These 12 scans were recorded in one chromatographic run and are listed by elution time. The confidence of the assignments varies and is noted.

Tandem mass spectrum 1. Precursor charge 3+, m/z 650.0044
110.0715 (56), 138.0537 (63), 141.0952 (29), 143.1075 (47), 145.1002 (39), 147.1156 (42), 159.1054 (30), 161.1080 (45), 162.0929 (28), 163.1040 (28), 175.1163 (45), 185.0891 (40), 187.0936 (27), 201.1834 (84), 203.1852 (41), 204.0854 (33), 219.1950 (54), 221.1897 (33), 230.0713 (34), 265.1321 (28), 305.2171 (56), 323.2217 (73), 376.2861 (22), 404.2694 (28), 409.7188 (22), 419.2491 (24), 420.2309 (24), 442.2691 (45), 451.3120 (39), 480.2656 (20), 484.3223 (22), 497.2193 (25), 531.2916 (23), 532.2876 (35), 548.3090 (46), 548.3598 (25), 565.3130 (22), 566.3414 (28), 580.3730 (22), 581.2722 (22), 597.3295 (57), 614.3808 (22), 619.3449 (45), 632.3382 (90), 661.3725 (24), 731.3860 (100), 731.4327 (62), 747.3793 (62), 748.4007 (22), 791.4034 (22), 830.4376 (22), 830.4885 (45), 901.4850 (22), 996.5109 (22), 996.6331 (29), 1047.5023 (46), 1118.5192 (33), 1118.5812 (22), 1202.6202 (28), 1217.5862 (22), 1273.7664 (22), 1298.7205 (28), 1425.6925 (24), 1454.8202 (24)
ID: (+304.21)-NEAQAGGN(+0.98)AVVTEQVR 90%
Explained intensity: 20% | Source protein: Zinc finger ZPR1-type domain-containing protein (Ahy_A04g020243, A0A445DHB3)
Peak identities:
175.12: y(1)
419.25: b(1)
531.29: y(4)
548.31: b(2)
619.34: b(3)
632.34: y(5)
747.38: b(4)
830.49: y(7)
1047.50: b(8)
1118.52: b(9)
1217.59: b(10)

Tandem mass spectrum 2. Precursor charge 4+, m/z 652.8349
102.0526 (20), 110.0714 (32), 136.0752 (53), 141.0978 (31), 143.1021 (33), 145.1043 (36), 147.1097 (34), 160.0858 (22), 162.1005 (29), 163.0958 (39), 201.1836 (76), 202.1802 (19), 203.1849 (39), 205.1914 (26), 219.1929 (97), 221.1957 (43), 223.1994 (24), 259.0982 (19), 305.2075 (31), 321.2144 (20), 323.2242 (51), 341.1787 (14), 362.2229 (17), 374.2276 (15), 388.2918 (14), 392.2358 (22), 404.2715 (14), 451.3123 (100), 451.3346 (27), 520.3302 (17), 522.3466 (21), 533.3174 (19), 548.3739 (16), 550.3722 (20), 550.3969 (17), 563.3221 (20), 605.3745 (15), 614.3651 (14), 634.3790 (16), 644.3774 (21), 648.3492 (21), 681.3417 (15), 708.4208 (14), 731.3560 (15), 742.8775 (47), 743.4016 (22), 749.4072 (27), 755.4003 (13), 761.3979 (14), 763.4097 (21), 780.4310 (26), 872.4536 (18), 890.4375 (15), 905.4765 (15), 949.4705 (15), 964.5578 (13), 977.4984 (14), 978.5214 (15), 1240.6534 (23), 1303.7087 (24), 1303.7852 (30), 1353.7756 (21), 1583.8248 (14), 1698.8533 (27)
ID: (+304.21)-SK(+304.21)WDDEDVDEN(+0.98)DVK(+304.21) at M+1 50% / (+304.21)-SK(+304.21)WDDEDVDENDVK(+304.21) at M+2 20% / none of these 30%
A deamidated peptide is hard to tell from a heavier isotope of the unmodified one.
Peak identities (first sequence):
392.24: b(1)
451.31: y(1)
550.40: y(2)
563.32: b(4) 2+
742.88: b(7) 2+
763.41: y(4)-NH3
780.43: y(4)
1240.65: b(5)
1583.82: b(8)
1698.85: b(9)

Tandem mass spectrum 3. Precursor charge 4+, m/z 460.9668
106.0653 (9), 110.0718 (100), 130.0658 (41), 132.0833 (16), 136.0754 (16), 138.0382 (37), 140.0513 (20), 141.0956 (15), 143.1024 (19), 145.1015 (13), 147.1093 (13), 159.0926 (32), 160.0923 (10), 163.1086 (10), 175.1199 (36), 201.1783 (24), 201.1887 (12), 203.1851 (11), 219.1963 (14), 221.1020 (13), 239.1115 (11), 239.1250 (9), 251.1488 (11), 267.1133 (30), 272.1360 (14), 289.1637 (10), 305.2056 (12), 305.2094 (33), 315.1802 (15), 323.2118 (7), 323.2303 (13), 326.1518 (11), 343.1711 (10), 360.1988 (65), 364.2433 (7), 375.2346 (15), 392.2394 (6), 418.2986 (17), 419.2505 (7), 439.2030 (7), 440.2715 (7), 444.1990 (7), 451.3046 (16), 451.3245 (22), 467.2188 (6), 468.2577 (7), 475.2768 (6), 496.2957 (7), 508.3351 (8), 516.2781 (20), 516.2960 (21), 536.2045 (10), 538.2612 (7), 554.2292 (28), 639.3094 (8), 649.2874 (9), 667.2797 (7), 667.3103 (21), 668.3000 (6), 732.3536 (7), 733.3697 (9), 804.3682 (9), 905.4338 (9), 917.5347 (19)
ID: HETADIHTFSWGVANR 99%
Explained intensity: 42%
Peak identities:
110.07: Imm-H
159.09: Imm-W
175.12: y(1)
239.11: a(2)
267.11: b(2)
272.14: y(2)-NH3
289.16: y(2)
343.17: y(3)-NH3
360.20: y(3)
439.20: b(4)
444.20: b(8)-H2O 2+
516.30: y(5)
536.20: b(5)-H2O
554.23: b(5)
649.29: b(6)-H2O
667.31: b(6)
732.35: b(13)-H2O 2+
804.37: b(7)
905.43: b(8)

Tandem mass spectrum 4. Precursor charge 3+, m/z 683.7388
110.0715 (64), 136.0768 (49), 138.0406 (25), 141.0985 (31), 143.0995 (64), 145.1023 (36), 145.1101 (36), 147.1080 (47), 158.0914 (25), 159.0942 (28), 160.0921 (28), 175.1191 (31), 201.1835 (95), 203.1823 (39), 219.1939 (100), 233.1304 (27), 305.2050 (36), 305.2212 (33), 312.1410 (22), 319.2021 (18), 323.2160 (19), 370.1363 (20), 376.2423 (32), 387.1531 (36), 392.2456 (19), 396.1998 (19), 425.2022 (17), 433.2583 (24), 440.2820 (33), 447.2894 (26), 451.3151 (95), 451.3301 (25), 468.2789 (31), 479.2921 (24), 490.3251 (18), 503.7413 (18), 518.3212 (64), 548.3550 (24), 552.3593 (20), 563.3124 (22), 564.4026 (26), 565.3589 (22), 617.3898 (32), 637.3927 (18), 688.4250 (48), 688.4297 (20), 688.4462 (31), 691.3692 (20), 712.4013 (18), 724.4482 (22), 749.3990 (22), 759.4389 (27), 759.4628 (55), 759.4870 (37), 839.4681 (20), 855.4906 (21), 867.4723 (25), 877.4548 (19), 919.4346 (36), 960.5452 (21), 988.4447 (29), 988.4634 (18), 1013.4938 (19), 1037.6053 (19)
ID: (+304.21)-AAAVAAPVLAADTATK(+304.21) 99%
Explained intensity: 20% | Peptide ends: one end was not made by the enzyme
Peak identities:
376.24: b(1)
447.29: b(2)
451.32: y(1)
490.33: a(3)
518.32: b(3)
552.36: y(2)
617.39: b(4)
688.43: b(5)
724.45: y(4)
759.46: b(6)
839.47: y(5)

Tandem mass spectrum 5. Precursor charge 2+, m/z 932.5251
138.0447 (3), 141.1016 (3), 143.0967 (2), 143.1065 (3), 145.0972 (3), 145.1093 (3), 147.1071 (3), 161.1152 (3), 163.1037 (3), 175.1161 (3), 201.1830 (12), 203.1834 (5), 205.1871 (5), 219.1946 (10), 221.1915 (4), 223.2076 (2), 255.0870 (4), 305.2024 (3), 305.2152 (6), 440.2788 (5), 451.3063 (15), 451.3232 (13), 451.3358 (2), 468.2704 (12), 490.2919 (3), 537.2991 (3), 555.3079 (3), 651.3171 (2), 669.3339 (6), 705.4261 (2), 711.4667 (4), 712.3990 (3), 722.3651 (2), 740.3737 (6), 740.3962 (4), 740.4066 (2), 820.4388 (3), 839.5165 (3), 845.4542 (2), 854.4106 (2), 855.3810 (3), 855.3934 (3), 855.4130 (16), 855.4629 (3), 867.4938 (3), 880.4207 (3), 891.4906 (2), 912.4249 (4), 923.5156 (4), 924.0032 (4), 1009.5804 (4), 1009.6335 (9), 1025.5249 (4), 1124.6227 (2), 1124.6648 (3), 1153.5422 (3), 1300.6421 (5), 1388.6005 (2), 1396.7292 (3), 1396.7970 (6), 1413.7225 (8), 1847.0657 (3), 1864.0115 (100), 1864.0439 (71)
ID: (+304.21)-YSNAN(+0.98)GLQFIK(+304.21) 99%
Explained intensity: 42% | Source protein: Photosystem II reaction center Psb28 protein (Ahy_B02g058822, A0A445AFG8)
Peak identities:
440.28: a(1)
451.32: y(1)
468.27: b(1)
537.30: b(2)-H2O
555.31: b(2)
711.47: y(3)
722.37: b(4)-H2O
740.40: b(4)
839.52: y(4)
855.41: b(5)
912.42: b(6)
923.52: parent-H2O 2+
924.00: parent-NH3 2+
1009.63: y(6)
1025.52: b(7)
1124.66: y(7)
1300.64: b(9)
1396.73: b(10)-NH3
1396.80: y(10)
1413.72: b(10)
1864.04: parent

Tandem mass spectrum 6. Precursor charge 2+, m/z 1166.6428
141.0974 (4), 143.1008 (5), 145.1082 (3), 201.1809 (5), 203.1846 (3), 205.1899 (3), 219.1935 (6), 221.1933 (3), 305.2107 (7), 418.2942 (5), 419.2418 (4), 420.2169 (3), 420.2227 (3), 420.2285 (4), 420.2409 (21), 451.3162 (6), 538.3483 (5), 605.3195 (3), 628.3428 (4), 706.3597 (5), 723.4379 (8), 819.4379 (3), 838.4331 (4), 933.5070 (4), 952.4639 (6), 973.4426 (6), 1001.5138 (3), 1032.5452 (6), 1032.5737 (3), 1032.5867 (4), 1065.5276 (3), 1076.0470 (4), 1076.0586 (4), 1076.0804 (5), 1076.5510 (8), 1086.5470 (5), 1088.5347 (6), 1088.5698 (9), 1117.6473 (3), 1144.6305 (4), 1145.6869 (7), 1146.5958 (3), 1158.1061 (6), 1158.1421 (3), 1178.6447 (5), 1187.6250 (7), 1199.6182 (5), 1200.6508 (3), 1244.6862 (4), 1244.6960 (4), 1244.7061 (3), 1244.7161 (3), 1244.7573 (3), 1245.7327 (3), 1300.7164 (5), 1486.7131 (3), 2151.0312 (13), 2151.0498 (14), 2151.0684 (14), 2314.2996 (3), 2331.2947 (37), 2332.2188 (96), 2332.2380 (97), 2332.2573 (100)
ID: (+304.21)-N(+0.98)GQTLNVLVSYDANSK(+304.21) 90%
Explained intensity: 31%
Peak identities:
305.21: cleaved tag
420.24: b(1)
451.32: y(1)
538.35: y(2)
605.32: b(3)
706.36: b(4)
723.44: y(4)
819.44: b(5)
933.51: b(6)
1001.51: y(6)
1032.57: b(7)
1088.57: y(7)
1158.11: parent-NH3 2+
1187.63: y(8)
1244.72: b(9)
1300.72: y(9)
2332.26: parent

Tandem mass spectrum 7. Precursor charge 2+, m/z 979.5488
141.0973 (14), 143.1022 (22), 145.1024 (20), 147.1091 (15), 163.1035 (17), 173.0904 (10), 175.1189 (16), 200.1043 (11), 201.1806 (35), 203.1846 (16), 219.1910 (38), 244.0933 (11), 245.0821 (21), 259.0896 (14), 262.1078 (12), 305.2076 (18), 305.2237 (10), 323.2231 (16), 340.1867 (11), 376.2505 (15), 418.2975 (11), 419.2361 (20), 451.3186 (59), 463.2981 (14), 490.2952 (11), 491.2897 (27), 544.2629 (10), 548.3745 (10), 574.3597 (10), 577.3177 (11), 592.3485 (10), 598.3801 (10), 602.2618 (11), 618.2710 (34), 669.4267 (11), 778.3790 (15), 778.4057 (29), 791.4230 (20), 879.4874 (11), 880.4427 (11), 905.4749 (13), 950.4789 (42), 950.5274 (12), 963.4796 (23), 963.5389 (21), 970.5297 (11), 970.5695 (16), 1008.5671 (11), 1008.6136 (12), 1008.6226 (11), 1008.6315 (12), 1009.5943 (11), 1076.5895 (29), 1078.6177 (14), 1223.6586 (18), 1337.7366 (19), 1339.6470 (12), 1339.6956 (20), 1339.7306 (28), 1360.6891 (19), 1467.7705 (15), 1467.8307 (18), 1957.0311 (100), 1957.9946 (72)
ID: (+304.21)-WTADTAPIEAFK(+304.21) 99%
Explained intensity: 22% | Peptide ends: one end was not made by the enzyme
Peak identities:
340.19: int(PIE)
451.32: y(1)
463.30: a(1)
491.29: b(1)
592.35: b(2)
598.38: y(2)
669.43: y(3)
778.41: b(4)
950.48: b(6)
970.53: parent-H2O 2+
1008.61: y(6)
1360.69: b(10)
1467.77: y(11)

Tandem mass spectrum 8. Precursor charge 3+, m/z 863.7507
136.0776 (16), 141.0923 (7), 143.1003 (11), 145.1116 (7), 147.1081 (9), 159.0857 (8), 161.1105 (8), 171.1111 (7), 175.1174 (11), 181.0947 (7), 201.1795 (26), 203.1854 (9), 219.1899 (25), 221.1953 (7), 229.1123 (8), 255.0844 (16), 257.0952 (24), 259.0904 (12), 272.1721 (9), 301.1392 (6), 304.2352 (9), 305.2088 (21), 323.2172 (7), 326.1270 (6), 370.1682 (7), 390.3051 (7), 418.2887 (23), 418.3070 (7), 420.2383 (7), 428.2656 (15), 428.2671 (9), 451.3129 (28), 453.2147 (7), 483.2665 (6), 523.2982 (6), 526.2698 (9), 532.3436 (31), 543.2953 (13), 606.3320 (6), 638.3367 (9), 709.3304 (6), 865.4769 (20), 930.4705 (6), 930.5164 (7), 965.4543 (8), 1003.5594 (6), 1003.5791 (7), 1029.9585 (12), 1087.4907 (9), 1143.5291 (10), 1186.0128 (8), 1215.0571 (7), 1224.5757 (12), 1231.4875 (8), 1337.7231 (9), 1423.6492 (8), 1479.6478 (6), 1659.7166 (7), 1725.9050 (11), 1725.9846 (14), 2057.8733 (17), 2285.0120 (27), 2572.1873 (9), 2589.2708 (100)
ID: (+304.21)-LNPTAEYFTSD(-18.01)GWYDDRPR 15% / (+304.21)-LNPTAEYFTSDGWYD(-18.01)DRPR 15% / none of these 70%
These differ only in where the modification sits.
Peak identities (first sequence):
136.08: Imm-Y
175.12: y(1)
272.17: y(2)
305.21: cleaved tag
390.31: a(1)
418.29: b(1)
428.27: y(3)
526.27: y(4)-NH3
532.34: b(2)
543.30: y(4)
930.52: b(6)
1231.49: y(10)-NH3
1479.65: y(12)-NH3
1659.72: y(13)
2057.87: y(17)

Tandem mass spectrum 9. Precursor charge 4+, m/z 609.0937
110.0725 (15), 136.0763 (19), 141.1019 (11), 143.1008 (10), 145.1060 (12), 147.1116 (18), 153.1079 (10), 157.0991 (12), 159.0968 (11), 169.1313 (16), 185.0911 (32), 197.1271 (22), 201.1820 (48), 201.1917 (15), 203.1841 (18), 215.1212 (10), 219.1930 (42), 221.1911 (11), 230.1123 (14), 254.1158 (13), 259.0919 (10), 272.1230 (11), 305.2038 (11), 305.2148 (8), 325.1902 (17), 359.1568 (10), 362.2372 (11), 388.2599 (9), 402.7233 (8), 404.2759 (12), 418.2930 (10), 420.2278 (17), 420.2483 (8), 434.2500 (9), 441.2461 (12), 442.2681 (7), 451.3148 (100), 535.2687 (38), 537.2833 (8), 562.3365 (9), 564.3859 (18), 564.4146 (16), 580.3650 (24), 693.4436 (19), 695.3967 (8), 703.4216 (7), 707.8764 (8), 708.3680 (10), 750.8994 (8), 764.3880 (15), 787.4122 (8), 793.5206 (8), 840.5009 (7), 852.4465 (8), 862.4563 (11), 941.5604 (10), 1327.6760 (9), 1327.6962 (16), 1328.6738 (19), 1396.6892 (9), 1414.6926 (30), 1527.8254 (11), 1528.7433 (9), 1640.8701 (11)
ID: (+304.21)-DDLRLPTDD(-18.01)SLLTQIK(+304.21) 15% / (+304.21)-DDLRLPTD(-18.01)DSLLTQIK(+304.21) 15% / (+304.21)-DDLRLPT(-18.01)DDSLLTQIK(+304.21) 10% / none of these 60%
These differ only in where the modification sits.
Peak identities (first sequence):
388.26: y(4)-H2O 2+
402.72: b(4) 2+
451.31: y(1)
535.27: b(2)
764.39: b(11) 2+
787.41: b(4)-NH3
793.52: y(4)
862.46: b(13)-H2O 2+
941.56: y(14)-NH3 2+
1327.68: b(9)
1396.69: b(10)-H2O
1414.69: b(10)
1527.83: b(11)
1640.87: b(12)

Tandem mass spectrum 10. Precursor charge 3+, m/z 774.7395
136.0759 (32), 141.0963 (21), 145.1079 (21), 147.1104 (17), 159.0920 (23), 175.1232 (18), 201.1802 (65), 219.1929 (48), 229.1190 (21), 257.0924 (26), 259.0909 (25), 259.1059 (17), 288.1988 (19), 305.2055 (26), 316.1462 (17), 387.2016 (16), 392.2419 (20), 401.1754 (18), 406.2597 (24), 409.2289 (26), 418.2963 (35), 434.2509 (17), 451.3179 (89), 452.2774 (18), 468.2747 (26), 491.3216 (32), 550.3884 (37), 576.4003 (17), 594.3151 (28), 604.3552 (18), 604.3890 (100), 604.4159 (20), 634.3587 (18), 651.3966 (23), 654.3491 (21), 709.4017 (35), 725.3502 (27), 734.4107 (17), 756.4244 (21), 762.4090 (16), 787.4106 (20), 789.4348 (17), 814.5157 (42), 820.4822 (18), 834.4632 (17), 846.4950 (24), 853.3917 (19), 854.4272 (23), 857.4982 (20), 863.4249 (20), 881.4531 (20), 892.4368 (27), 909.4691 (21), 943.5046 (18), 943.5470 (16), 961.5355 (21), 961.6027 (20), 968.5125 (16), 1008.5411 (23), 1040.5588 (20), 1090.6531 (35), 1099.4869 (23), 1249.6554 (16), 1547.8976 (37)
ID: (+304.21)-YYFNIGSVESFEEK(+304.21) at M+2 60% / none of these 40%
Peak identities:
136.08: Imm-Y
451.32: y(1)
468.27: b(1)
709.40: y(3)
943.50: y(5)

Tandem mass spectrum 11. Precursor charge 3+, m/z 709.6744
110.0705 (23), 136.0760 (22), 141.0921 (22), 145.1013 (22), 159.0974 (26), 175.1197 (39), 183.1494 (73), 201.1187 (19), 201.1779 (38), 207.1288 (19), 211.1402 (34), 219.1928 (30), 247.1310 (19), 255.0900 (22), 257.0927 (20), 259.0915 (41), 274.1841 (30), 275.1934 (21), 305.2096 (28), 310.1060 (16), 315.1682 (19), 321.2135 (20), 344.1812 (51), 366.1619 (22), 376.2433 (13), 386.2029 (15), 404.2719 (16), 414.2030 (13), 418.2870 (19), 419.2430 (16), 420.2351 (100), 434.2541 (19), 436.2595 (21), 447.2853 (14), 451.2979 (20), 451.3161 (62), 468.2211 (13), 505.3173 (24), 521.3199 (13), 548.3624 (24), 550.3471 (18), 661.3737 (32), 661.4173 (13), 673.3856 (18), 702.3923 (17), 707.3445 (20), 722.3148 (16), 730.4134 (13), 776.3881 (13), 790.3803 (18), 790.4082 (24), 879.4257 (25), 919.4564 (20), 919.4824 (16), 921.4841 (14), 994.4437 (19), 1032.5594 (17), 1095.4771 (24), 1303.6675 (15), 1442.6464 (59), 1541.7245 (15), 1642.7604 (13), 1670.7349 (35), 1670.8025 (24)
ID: (+304.21)-DLQEEITDGDVEIPLD and a sodium ion in place of a proton (+21.982 Da), position not fixed by the fragments 90%
Source protein: 60S ribosomal protein L12 (Ahy_A08g039308, A0A445BVX4)
Peak identities:
247.13: y(2)
305.21: cleaved tag
344.18: y(3)
420.24: b(1)
661.37: b(3)
919.46: b(5)
994.44: y(9)
1032.56: b(6)
1095.48: y(10)
1442.65: b(10)
1541.72: b(11)
1642.76: a(12)
1670.73: b(12)

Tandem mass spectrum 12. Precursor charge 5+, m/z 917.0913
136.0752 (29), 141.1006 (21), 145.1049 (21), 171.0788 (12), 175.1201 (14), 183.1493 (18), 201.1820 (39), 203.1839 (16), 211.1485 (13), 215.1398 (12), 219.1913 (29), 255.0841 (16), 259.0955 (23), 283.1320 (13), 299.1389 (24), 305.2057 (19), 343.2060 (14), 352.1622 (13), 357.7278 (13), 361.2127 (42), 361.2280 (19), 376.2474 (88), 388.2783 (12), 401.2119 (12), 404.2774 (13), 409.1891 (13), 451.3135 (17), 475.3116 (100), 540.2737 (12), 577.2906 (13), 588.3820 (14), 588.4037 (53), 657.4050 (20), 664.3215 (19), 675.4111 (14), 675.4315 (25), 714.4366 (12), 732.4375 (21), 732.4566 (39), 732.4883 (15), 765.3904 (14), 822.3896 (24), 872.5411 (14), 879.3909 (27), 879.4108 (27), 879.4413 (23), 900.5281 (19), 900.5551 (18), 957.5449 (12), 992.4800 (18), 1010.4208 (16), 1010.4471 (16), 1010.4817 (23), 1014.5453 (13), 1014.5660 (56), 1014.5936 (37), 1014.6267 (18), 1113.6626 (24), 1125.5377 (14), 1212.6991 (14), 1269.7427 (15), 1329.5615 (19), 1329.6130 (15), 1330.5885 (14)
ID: (+304.21)-AVLSGPAGGVVGYSQTLFGIETSK(+304.21)PLIGFDMGGTSTDVSR at M+1 85% / (+304.21)-AVLSGPAGGVVGYSQ(+0.98)TLFGIETSK(+304.21)PLIGFDMGGTSTDVSR 5%
A deamidated peptide is hard to tell from a heavier isotope of the unmodified one.
Explained intensity: 48%
Peak identities (first sequence):
136.08: Imm-Y
175.12: y(1)
215.14: int(TL)
343.21: y(3)-H2O
361.21: y(3)
376.25: b(1)
475.31: b(2)
577.29: y(5)
588.40: b(3)
664.32: y(6)
675.43: b(4)
714.44: b(5)-H2O
732.46: b(5)
822.39: y(8)
872.54: a(7)
879.41: y(9)
900.56: b(7)
957.54: b(8)
1010.45: y(10)
1014.59: b(9)
1113.66: b(10)
1212.70: b(11)
1269.74: b(12)
1329.56: y(13)

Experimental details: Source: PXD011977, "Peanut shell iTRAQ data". The sample was prepared from Arachis hypogaea. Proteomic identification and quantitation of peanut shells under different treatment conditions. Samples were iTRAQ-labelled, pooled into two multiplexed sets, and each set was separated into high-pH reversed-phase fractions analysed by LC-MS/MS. Conditions of this sample: run type: fraction series; material: shell; extract: high-pH reversed-phase peptide fraction; itraq channels: mixed treatment conditions. Digestion was done with trypsin. Recorded on TripleTOF 5600.